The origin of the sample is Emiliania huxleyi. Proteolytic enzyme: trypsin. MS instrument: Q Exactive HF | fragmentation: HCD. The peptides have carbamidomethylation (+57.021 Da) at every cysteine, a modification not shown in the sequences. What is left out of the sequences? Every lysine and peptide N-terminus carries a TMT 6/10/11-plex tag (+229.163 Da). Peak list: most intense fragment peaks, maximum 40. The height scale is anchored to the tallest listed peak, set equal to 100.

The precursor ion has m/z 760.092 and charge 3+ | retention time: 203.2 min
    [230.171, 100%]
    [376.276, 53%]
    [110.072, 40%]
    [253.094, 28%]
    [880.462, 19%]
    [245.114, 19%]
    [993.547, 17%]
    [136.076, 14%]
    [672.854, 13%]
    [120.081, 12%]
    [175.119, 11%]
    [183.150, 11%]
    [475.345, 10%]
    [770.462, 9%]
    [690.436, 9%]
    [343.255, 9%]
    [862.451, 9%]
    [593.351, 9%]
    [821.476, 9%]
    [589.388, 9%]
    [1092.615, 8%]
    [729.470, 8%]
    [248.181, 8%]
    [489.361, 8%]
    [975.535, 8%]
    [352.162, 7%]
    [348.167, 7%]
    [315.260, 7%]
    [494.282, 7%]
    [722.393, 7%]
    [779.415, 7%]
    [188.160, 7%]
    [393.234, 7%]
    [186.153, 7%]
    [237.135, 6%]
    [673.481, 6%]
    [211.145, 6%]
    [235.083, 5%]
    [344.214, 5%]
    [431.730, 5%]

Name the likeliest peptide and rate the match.
1. YTVEGTLVHDIMTNVK (99%)

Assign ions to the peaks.
y1 376.28, y2 475.35, y3 589.39, y4 690.44, y5 821.48, b1 393.23, b2 494.28, b3 593.35, b4 722.39, b5 779.42, b6 880.46, b7 993.55, b8 1092.62, b10++ 672.85, b6-H2O 862.45, b7-H2O 975.54, VH internal 237.14, HD internal 253.09, VHD internal 352.16, H immonium 110.07, Y immonium 136.08, intact tag 230.17

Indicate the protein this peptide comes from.
Uncharacterized protein (EHUX00137_LOCUS35441, A0A7S3TCX4), residues 209 to 224; number of other genes with the same peptide: 2.

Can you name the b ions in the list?
b1, b2, b3, b4, b5, b6, b7, b8 and b10.